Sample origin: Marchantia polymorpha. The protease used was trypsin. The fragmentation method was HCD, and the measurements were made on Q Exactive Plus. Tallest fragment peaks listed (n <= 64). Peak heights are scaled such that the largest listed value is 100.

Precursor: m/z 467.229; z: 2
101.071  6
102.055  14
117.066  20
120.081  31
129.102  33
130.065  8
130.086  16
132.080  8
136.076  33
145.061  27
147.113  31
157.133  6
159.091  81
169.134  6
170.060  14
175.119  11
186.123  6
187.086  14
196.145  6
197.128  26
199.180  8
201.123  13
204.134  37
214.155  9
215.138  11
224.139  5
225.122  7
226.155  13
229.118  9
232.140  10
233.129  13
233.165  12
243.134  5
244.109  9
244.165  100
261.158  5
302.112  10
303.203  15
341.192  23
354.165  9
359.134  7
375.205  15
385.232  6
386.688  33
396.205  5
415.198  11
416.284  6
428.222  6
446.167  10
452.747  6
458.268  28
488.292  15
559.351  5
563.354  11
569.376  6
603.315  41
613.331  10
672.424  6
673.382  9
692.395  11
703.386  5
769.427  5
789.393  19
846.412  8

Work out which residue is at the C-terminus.
Residue: lysine (K).

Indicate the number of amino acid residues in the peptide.
Residue count: 8.

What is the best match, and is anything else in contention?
{"SGWDLMPK": "99%"}

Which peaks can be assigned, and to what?
mz,ion
117.066,a2
129.102,y1-H2O
130.086,y1-NH3
145.061,b2
147.113,y1
159.091,immonium W
201.123,internal-DL-CO
226.155,y2-H2O
229.118,internal-DL
244.109,internal-GW
244.165,y2
302.112,internal-WD
359.134,internal-GWD
375.205,y3
386.688,y6-NH3 2+
415.198,y7-NH3 2+
446.167,b4
488.292,y4
603.315,y5
789.393,y6
846.412,y7
Probable second peptide in the scan: QLEFLVGK [z=2] - y2 204.134, y3 303.203, y4 416.284, y5 563.354, y6 692.395